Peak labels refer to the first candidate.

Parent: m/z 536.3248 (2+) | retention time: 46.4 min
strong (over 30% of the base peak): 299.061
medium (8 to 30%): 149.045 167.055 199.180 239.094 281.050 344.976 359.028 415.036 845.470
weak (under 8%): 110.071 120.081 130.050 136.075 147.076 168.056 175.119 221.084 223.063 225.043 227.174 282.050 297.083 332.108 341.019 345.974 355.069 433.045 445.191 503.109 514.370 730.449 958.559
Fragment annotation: y(1) +R = 175.119 | y(4) +LII = 514.370 | y(6) +SE = 730.449 | y(7) +D = 845.470 | y(8) +L = 958.559 | b(2) +LL = 227.174 | a(2) = 199.180
Rank 1: LLDSELIIR [90%]
Formula: C48H86N12O15 | Precursor mass error: +1.4 ppm | Share of listed intensity explained: 12% | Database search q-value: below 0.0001 | Observed mass: 1070.635 Da | Stretches of unproven order: S4-E5

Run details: The protein sample was treated with trypsin for digestion. The instrument was Q Exactive, and the fragmentation method was HCD.